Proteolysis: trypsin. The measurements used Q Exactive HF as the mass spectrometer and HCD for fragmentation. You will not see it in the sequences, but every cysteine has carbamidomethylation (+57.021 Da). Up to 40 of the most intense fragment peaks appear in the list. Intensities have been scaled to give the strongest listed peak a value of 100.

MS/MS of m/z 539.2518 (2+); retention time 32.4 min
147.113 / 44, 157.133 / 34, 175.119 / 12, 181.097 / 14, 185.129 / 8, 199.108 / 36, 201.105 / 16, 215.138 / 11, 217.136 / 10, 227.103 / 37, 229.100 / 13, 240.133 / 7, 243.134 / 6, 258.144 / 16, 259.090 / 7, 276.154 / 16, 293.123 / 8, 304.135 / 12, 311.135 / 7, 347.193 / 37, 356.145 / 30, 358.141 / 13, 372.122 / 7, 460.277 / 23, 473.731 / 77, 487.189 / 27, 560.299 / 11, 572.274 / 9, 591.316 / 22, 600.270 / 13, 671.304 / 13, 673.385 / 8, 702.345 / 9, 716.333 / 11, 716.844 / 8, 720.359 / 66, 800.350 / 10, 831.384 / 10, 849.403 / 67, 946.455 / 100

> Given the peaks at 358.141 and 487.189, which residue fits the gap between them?
Gap of 129.048 observed, consistent with residue mass 129.043 for glutamate (E).

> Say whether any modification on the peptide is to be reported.
No, none.

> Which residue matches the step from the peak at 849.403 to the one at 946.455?
Gap 97.052: proline (P), residue mass 97.053.

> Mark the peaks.
y8 = 946.455; y8^2+ = 473.731; y7 = 849.403; y6 = 720.359; y1 = 147.113; y3 = 347.193; internal PE = 227.103; internal PE-28 = 199.108; internal LA-28 = 157.133; internal PEE = 356.145; b4 = 487.189; y4 = 460.277; y5 = 591.316; y2 = 276.154; a2 = 201.105; y2-18 = 258.144; internal PEEML = 600.270; internal PEEMLA = 671.304; b3 = 358.141; b2 = 229.100; y7-18 = 831.384; y6-18 = 702.345; internal LA = 185.129

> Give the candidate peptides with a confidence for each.
MPEEMLAEK (confidence 0.99)

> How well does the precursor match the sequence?
Calculated m/z: 539.2514; error: +0.8 ppm.